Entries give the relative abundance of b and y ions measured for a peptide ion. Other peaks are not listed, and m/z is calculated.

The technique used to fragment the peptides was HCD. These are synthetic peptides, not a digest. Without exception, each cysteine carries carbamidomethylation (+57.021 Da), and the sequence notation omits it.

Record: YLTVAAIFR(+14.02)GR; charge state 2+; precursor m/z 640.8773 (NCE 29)
175.119 = 30.0 <y_1>
277.155 = 98.0 <b_2>
378.202 = 78.0 <b_3>
502.804 = 100.0 <y_9^2>
559.346 = 63.0 <y_10^2>
804.484 = 37.0 <y_7>
1004.600 = 75.0 <y_9>

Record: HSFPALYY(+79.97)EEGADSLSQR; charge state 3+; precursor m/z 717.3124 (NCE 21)
175.119 = 20.0 <y_1>
303.178 = 9.0 <y_2>
372.167 = 9.0 <b_3>
390.210 = 56.0 <y_3>
481.731 = 8.0 <y_9^2>
503.294 = 20.0 <y_4>
530.220 = 33.0 <b_8^2>
540.257 = 23.0 <b_5>
546.252 = 9.0 <y_10^2>
590.326 = 34.0 <y_5>
594.742 = 24.0 <b_9^2>
653.341 = 93.0 <b_6>
659.263 = 26.0 <b_10^2>
667.767 = 9.0 <y_11^2>
687.774 = 44.0 <b_11^2>
705.353 = 83.0 <y_6>
723.292 = 8.0 <b_12^2>
749.298 = 27.0 <y_12^2>
776.390 = 30.0 <y_7>
816.404 = 68.0 <b_7>
824.322 = 10.0 <b_14^2>
833.411 = 100.0 <y_8>
962.454 = 19.0 <y_9>
1059.434 = 39.0 <b_8>
1317.519 = 10.0 <b_10>

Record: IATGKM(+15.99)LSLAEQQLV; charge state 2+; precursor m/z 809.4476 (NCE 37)
118.086 = 34.0 <y_1>
185.128 = 100.0 <b_2>
231.170 = 53.0 <y_2>
286.176 = 20.0 <b_3>
343.198 = 6.0 <b_4>
359.229 = 8.0 <y_3>
409.726 = 20.0 <b_8^2>
466.268 = 9.0 <b_9^2>
471.293 = 24.0 <b_5>
501.786 = 11.0 <b_10^2>
566.308 = 8.0 <b_11^2>
618.328 = 42.0 <b_6>
630.337 = 6.0 <b_12^2>
694.366 = 8.0 <b_13^2>
717.387 = 10.0 <y_13^2>
731.412 = 30.0 <b_7>
800.451 = 35.0 <y_7>
818.444 = 78.0 <b_8>
931.528 = 38.0 <b_9>
1002.565 = 31.0 <b_10>
1131.608 = 28.0 <b_11>
1259.666 = 10.0 <b_12>